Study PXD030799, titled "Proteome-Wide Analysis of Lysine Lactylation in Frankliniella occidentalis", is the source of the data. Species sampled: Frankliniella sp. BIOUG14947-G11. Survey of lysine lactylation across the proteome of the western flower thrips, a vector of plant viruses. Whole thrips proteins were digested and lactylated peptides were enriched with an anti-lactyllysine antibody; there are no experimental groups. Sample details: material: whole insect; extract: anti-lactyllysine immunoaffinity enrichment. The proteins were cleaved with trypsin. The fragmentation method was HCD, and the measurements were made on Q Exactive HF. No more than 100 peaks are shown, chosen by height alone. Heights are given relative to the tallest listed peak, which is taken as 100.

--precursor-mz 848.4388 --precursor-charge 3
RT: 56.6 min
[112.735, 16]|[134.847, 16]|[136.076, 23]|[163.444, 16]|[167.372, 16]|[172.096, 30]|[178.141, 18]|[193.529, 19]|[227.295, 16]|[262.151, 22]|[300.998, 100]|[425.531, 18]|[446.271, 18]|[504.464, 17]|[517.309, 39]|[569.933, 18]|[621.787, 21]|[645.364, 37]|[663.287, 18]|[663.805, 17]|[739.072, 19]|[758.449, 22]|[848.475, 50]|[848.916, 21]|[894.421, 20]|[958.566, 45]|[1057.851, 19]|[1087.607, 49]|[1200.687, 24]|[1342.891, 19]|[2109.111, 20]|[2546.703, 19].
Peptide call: HHAAYVTNYNATLEK[+72.0211]LQAAISR (uncertain)
Neutral mass: 2542.295 Da
Ion assignments: 262.151: y2 +SR; 446.271: y4 +AI; 517.309: y5 +A; 645.364: y6 +Q; 758.449: y7 +L; 958.566: y8 +K[+72.0211]; 1087.607: y9 +E; 1200.687: y10 +L; 894.421: b8; 621.787: b11(2+) +YNA; 2109.111: y18-H2O; 136.076: imm. Y